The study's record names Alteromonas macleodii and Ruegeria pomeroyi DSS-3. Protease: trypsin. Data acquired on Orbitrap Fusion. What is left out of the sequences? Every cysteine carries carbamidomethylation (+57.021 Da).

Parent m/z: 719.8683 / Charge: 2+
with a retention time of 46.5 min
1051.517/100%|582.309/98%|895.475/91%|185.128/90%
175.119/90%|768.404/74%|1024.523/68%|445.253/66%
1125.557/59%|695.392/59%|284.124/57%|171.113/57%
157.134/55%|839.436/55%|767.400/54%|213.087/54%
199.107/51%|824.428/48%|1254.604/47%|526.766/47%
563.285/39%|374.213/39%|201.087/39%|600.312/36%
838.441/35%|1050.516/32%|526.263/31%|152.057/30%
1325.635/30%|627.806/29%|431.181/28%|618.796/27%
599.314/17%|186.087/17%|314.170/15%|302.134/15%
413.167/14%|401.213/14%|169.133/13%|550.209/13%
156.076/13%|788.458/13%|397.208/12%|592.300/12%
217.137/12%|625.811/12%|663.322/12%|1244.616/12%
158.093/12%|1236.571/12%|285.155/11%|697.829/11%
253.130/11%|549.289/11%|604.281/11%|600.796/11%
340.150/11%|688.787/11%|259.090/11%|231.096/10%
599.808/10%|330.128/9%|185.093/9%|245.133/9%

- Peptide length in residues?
  Number of residues: 13.

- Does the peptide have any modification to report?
  No, none to report.

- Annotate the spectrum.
  175.119 → y1 +R
374.213 → y3 +AQ
445.253 → y4 +A
582.309 → y5 +H
695.392 → y6 +L
824.428 → y7 +E
895.475 → y8 +A
1024.523 → y9 +E
1125.557 → y10 +T
563.285 → y10^2
1254.604 → y11 +E
627.806 → y11^2
1325.635 → y12 +A
663.322 → y12^2
185.128 → b2 +IA
314.170 → b3 +E
158.093 → y1-NH3
618.796 → y11-H2O^2
397.208 → b4-H2O
157.134 → a2
201.087 → internal-AE
213.087 → internal-ET-H2O
231.096 → internal-ET
284.124 → internal-AET-H2O
302.134 → internal-AET
330.128 → internal-EAE

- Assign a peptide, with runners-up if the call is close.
  IAETEAELHAAQR, 0.99

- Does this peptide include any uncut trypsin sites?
  The peptide contains none.

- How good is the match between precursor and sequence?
  Calculated m/z 719.8679 implies an error of +0.6 ppm.

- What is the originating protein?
  L-ornithine N(alpha)-acyltransferase (SPO1980, Q5LRZ0, Ruegeria pomeroyi), residues 12 to 24.

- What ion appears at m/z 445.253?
  You are looking at y4 at m/z 445.253, which corresponds to the last 4 residues (AAQR), charge 1+.